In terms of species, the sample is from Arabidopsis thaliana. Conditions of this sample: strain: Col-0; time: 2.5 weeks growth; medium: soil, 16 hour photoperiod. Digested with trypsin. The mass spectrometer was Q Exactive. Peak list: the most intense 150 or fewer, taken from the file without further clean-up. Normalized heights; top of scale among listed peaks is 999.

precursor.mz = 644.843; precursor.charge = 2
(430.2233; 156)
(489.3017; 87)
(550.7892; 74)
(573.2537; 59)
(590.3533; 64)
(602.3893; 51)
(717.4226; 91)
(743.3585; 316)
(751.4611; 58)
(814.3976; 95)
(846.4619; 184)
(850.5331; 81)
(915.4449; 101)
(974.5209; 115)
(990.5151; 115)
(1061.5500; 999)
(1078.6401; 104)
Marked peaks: 489.3017: y5; 602.3893: y6 +I; 717.4226: y7 +D; 846.4619: y8 +E; 974.5209: y9 +Q; 1061.5500: y10 +S
Best match: NISQEDIISAAK
Est. probability: 0.99
Modified residues: none
Formula: C54H93N15O21
Theoretical neutral mass: 1287.6670 Da
Backbone bonds with an ion: 6 of 11
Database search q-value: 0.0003
Stretches of unproven order: N1-I2, I8-K12